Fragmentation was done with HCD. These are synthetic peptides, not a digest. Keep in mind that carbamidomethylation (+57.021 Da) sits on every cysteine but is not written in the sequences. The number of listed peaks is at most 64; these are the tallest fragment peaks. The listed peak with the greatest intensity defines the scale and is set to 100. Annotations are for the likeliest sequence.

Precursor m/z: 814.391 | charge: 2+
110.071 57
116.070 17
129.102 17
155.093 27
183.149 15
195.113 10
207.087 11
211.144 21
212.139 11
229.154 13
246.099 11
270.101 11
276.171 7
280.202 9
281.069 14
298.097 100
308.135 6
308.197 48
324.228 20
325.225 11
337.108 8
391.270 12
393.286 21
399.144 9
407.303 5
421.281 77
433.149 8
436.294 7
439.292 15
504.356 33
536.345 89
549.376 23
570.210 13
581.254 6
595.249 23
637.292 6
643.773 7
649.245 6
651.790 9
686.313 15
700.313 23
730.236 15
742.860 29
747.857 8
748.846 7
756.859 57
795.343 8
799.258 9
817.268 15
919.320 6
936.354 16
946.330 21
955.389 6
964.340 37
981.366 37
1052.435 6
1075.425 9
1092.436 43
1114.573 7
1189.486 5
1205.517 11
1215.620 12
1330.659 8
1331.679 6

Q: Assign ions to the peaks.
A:
- b2, 298.10
- y5, 536.35
- y4-H2O, 421.28
- b13^2, 756.86
- immonium H, 110.07
- int PPL, 308.20
- b9, 1092.44
- b8, 964.34
- b12^2, 700.31
- b10^2, 595.25
- y2-H2O, 211.14
- b8-H2O, 946.33
- y3-H2O, 324.23
- y1, 116.07
- y4, 439.29
- b6, 730.24
- b7, 817.27
- b5, 570.21
- y2, 229.15
- a2, 270.10
- int PP, 195.11
- b7-H2O, 799.26
- b3, 399.14
- b13-H2O^2, 747.86
- int CTGN, 433.15
- b11^2, 643.77
- int KPPL, 436.29
- int FK, 276.17
- b10, 1189.49

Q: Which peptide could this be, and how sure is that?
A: HCTGNCSFKPPLLP (confident, 99%)

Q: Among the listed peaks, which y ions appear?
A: y1, y2, y4 and y5.

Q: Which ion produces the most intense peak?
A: The ion b2 accounts for m/z 298.097: the first 2 residues (HC), charge 1+.

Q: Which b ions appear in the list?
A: b2, b3, b5, b6, b7, b8, b9, b10, b11, b12 and b13.

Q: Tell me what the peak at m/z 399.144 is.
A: m/z 399.144 is labelled b3, which refers to the first 3 residues (HCT), charge 1+.